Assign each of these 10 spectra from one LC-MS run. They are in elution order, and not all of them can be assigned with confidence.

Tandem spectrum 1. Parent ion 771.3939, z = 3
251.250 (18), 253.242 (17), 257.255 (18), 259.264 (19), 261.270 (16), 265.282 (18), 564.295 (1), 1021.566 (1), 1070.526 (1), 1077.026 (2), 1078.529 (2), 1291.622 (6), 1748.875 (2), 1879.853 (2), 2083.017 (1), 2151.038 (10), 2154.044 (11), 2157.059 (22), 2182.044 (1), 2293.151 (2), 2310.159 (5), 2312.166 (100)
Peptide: [+304.2071]-SGDGGTSRPGDGGSSGPAGK[+304.2071] [tentative, 60%]
Fragment matches:
m/z 564.295: b_3
m/z 1021.566: y_9
m/z 1291.622: b_11
m/z 1748.875: y_17
m/z 2312.166: precursor

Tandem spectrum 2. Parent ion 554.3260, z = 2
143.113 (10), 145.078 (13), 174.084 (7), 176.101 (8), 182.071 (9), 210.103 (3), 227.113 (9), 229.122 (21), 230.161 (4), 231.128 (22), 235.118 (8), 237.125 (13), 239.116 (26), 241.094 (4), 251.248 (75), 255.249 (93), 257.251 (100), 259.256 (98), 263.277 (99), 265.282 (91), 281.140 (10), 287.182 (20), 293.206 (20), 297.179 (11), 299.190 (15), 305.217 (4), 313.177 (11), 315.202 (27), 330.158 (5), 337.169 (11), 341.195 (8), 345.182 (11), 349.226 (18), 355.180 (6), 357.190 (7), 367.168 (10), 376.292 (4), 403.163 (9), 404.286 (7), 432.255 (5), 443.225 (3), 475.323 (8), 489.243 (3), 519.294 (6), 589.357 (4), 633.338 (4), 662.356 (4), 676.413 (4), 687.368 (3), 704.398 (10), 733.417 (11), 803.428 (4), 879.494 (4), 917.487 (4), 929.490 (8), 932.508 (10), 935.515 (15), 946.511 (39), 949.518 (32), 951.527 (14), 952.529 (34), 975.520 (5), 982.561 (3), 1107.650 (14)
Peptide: [+304.2071]-VANSGISR [fairly confident, 90%]
Mods: a TMTpro tag on the N-terminus | Backbone bonds with an ion: 5 of 7
Fragment matches:
m/z 305.217: tag ion
m/z 376.292: a_1
m/z 404.286: b_1
m/z 432.255: y_4
m/z 475.323: b_2
m/z 519.294: y_5
m/z 589.357: b_3
m/z 633.338: y_6
m/z 733.417: b_5
m/z 1107.650: precursor

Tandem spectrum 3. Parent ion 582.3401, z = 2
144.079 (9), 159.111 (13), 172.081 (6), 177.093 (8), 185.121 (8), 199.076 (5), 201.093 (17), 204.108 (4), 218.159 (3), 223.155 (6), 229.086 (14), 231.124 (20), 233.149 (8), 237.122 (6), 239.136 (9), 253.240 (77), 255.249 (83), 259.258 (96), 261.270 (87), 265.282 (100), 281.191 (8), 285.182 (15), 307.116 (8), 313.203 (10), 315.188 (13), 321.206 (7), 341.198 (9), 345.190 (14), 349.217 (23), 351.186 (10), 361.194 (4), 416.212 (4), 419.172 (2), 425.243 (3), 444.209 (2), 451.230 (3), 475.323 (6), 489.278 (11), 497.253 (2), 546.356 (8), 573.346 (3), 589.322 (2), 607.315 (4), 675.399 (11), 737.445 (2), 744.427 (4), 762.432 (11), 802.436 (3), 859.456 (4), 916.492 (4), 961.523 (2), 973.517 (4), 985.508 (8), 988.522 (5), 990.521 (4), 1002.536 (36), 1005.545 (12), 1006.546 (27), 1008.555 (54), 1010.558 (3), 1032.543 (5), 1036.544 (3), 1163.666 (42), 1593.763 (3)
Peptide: [+304.2071]-GLAESVQR [fairly confident, 90%]
Mods: a TMTpro tag on the N-terminus | Backbone bonds with an ion: 5 of 7
Fragment matches:
m/z 475.323: b_2
m/z 489.278: y_4
m/z 546.356: b_3
m/z 675.399: b_4
m/z 744.427: b_5-H2O
m/z 762.432: b_5
m/z 802.436: y_7
m/z 1163.666: precursor

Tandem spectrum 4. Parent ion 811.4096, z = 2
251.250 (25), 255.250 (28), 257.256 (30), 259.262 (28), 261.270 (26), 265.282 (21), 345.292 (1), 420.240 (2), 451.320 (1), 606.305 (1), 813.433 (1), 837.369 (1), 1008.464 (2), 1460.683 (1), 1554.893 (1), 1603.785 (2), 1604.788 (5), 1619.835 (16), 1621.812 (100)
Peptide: [+304.2071]-DGEC[+57.0215]AGNYK[+304.2071] [fairly confident, 90%]
Mods: a TMTpro tag on the N-terminus, carbamidomethylation on C4 and a TMTpro tag on K9 | Backbone bonds with an ion: 4 of 8
Fragment matches:
m/z 420.240: b_1
m/z 451.320: y_1
m/z 606.305: b_3
m/z 837.369: b_5
m/z 1621.812: precursor

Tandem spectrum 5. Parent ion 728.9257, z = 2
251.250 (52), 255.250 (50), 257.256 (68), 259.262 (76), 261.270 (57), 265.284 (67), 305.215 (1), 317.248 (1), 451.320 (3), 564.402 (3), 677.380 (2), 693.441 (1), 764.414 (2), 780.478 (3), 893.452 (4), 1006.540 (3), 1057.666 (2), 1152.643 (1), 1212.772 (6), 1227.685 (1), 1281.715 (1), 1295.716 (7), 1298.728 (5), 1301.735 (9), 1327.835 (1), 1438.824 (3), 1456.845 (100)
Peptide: [+42.0106]-SDK[+304.2071]SELK[+304.2071] [fairly confident, 90%]
Mods: acetylation on the N-terminus, a TMTpro tag on K3 and a TMTpro tag on K7 | Backbone bonds with an ion: 5 of 6
Fragment matches:
m/z 305.215: tag ion
m/z 451.320: y_1
m/z 564.402: y_2
m/z 677.380: b_3
m/z 693.441: y_3
m/z 764.414: b_4
m/z 780.478: y_4
m/z 893.452: b_5
m/z 1006.540: b_6
m/z 1212.772: y_5
m/z 1456.845: precursor

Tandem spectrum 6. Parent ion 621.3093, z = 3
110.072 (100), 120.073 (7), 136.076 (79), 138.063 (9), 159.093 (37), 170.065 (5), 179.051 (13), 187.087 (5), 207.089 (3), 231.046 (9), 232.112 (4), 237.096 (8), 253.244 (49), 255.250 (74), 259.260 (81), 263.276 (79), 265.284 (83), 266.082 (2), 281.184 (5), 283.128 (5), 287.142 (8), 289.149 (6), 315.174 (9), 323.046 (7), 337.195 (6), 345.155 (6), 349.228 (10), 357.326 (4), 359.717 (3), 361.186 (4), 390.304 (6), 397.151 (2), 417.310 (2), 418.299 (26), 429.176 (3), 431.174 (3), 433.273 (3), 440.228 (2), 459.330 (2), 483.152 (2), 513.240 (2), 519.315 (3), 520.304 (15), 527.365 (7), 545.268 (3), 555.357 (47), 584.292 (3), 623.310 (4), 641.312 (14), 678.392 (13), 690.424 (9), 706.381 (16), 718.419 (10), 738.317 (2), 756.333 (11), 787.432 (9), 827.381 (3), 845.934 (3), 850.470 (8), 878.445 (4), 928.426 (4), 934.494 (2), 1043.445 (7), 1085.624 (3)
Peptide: [+304.2071]-GASWIDTADGSANHR [confident, 99%]
Mods: a TMTpro tag on the N-terminus | Backbone bonds with an ion: 9 of 14
Fragment matches:
m/z 110.072: immonium H
m/z 159.093: immonium W
m/z 345.155: int ASW
m/z 433.273: b_2
m/z 520.304: b_3
m/z 584.292: y_5
m/z 623.310: y_6-H2O
m/z 641.312: y_6
m/z 678.392: a_4
m/z 706.381: b_4
m/z 738.317: y_7-H2O
m/z 756.333: y_7
m/z 827.381: y_8
m/z 928.426: y_9
m/z 934.494: b_6
m/z 1043.445: y_10

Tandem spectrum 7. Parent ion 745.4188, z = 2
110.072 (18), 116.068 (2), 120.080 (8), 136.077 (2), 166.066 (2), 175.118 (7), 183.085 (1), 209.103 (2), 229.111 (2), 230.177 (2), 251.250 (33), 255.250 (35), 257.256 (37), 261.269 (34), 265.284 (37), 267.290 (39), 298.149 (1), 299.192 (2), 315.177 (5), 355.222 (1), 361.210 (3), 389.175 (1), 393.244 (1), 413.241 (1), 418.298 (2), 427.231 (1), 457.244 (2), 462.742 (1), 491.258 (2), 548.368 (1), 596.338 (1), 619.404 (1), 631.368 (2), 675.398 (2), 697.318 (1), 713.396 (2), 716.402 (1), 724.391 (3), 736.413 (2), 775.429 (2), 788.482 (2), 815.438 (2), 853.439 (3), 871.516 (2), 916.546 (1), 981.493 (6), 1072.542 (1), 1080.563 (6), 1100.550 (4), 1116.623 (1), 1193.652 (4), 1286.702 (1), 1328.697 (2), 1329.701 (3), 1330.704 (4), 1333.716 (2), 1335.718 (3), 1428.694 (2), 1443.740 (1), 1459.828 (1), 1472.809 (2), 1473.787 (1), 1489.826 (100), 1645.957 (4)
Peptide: [+304.2071]-LQELQQEAAR [fairly confident, 90%]
Mods: a TMTpro tag on the N-terminus | Backbone bonds with an ion: 5 of 9
Fragment matches:
m/z 175.118: y_1
m/z 418.298: b_1
m/z 675.398: b_3
m/z 736.413: precursor-H2O^2+
m/z 788.482: b_4
m/z 815.438: y_7
m/z 916.546: b_5
m/z 1072.542: y_9
m/z 1489.826: precursor

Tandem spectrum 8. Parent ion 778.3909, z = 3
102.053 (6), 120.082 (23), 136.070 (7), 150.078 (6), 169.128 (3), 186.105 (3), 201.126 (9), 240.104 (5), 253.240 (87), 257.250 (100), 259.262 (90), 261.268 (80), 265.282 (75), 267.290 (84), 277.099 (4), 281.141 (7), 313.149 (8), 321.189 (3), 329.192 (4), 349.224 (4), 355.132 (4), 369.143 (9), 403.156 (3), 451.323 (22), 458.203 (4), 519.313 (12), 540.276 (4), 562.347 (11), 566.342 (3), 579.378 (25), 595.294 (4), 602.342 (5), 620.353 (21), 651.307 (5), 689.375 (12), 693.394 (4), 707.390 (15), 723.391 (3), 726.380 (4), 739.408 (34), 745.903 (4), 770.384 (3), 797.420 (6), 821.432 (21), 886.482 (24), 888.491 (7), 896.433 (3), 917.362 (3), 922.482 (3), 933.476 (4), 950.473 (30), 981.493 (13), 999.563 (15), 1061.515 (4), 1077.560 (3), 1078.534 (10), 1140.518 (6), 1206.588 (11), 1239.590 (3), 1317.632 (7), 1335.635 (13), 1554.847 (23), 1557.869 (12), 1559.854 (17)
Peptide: [+304.2071]-SLGSEC[+57.0215]SDVIPSAC[+57.0215]DK[+304.2071] [fairly confident, 90%]
Mods: a TMTpro tag on the N-terminus, carbamidomethylation on C6, carbamidomethylation on C14 and a TMTpro tag on K16 | Backbone bonds with an ion: 8 of 15
Fragment matches:
m/z 451.323: y_1
m/z 562.347: b_3
m/z 566.342: y_2
m/z 726.380: y_3
m/z 797.420: y_4
m/z 981.493: y_6
m/z 1077.560: y_7-NH3
m/z 1140.518: b_8
m/z 1239.590: b_9

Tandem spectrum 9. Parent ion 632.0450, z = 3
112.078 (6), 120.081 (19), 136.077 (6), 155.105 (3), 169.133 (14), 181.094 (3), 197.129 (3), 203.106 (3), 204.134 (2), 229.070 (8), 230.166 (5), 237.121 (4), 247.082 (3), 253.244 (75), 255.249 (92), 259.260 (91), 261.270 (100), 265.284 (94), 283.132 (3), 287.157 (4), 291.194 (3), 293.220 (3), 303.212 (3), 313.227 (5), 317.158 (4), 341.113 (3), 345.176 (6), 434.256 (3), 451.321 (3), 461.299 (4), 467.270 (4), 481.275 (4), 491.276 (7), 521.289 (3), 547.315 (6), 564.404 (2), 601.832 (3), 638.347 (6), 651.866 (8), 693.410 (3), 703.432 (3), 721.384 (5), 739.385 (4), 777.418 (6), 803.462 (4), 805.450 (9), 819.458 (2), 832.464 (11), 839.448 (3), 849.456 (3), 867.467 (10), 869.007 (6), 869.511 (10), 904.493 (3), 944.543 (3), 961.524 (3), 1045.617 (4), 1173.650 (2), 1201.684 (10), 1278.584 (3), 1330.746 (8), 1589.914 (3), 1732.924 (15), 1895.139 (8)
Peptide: [+304.2071]-RLEEELQQLK[+304.2071] [fairly confident, 90%]
Mods: a TMTpro tag on the N-terminus and a TMTpro tag on K10 | Backbone bonds with an ion: 5 of 9
Fragment matches:
m/z 451.321: y_1
m/z 481.275: b_5^2+
m/z 564.404: y_2
m/z 601.832: b_7^2+
m/z 651.866: y_8-H2O^2+
m/z 703.432: b_3
m/z 961.524: b_5
m/z 1045.617: y_6-NH3
m/z 1330.746: b_8

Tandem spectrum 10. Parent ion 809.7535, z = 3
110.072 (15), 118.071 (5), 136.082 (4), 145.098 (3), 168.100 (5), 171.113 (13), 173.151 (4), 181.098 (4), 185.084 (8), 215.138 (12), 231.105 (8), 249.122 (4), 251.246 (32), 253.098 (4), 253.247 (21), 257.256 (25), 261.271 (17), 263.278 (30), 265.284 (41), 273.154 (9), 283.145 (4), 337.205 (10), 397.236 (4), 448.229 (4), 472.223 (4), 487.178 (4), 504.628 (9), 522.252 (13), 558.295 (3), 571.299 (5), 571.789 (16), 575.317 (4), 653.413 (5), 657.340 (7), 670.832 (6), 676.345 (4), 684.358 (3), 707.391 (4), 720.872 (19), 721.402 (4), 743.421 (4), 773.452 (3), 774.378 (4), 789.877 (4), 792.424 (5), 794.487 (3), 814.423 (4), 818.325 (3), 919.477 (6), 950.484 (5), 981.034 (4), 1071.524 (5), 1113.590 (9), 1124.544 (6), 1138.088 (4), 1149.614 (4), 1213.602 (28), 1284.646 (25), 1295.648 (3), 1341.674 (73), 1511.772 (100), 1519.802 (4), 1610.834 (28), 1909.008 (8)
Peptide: [+304.2071]-ATEHADGGVAAGVAVLDNPYPV [fairly confident, 90%]
Mods: a TMTpro tag on the N-terminus | Backbone bonds with an ion: 10 of 21
Fragment matches:
m/z 110.072: immonium H
m/z 171.113: int VA
m/z 215.138: y_2
m/z 522.252: b_8^2+
m/z 571.789: b_9^2+
m/z 720.872: b_13^2+
m/z 814.423: b_5
m/z 1124.544: b_9-H2O
m/z 1213.602: b_10
m/z 1284.646: b_11
m/z 1341.674: b_12
m/z 1511.772: b_14
m/z 1610.834: b_15

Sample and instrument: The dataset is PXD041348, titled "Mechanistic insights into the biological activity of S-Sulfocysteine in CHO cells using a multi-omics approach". Sample species: Cricetulus griseus. The sample: run type: fraction series; strain: CHO-K1 GS; material: cells; extract: tryptic peptides, high pH reversed-phase fraction; fraction: fraction 2. The digesting enzyme was trypsin. Instrument used: timsTOF Pro.